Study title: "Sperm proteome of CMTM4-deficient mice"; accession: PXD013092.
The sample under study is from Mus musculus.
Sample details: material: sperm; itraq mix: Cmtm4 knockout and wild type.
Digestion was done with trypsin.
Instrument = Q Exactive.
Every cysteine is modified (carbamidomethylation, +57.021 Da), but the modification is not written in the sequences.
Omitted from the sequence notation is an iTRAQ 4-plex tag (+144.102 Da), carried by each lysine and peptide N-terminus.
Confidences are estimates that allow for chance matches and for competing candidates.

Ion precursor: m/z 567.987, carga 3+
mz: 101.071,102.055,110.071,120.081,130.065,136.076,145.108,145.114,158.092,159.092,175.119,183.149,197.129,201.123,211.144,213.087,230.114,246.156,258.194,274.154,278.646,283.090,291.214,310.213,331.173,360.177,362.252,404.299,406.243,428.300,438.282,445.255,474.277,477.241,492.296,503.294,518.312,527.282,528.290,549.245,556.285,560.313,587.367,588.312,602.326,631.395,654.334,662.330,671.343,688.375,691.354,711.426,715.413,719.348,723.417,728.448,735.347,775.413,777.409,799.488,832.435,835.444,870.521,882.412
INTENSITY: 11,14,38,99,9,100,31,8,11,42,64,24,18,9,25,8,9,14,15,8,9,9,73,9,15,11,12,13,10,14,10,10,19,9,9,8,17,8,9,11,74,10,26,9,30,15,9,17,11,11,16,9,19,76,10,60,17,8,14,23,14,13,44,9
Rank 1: GEPQYLAAPLVMLR
Confidence in the match: 0.99
Modifications: only the fixed ones
Monoisotopic mass: 1700.9405 Da
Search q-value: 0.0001
Measured neutral mass: 1700.939 Da
Fragment matches: {"imm(Y)": 136.076, "b5": 719.348, "b4": 556.285, "y1": 175.119, "y6": 728.448, "y8": 870.521, "cleaved tag": 145.108, "y7": 799.488, "y4": 518.312, "a5": 691.354, "b2": 331.173, "y5": 631.395, "b6": 832.435, "imm(E)": 102.055, "y1-NH3": 158.092, "imm(Q)": 101.071, "a4": 528.290, "PLV internal": 310.213, "y6-NH3": 711.426}